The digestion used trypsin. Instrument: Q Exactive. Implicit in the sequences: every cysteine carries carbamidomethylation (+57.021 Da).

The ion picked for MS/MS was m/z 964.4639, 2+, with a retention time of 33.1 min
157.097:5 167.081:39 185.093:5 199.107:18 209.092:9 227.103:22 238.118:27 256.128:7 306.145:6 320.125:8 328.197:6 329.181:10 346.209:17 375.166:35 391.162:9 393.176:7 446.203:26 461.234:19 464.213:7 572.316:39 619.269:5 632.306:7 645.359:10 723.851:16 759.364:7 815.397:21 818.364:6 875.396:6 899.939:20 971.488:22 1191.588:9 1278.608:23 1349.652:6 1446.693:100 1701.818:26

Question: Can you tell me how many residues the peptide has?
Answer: 20 amino acid residues.

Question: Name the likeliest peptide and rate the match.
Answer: EPPSAPASGYGVNEPAGTAR
How sure: 0.99

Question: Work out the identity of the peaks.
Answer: 572.316 y6, 815.397 y8, 971.488 y10, 1191.588 y12, 1278.608 y13, 1349.652 y14, 1446.693 y15, 723.851 y15 2+, 759.364 y16 2+, 1701.818 y18, 899.939 y19 2+, 227.103 b2, 209.092 b2-H2O, 306.145 b3-H2O, 393.176 b4-H2O, 464.213 b5-H2O, 632.306 b7-H2O, 199.107 a2, 157.097 int GV, 167.081 int PS-H2O, 185.093 int PS, 238.118 int PSA-H2O, 256.128 int PSA

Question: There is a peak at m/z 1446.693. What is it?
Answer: m/z 1446.693 is due to y15, that is, the last 15 residues (PASGYGVNEPAGTAR), charge 1+.

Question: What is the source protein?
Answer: MJ0042 family finger-like domain/tetratricopeptide repeat protein (MXAN_1942, Q1DAZ3), residues 373 to 392.

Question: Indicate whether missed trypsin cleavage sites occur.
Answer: None.

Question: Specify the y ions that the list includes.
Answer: y6, y8, y10, y12, y13, y14, y15, y16, y18 and y19.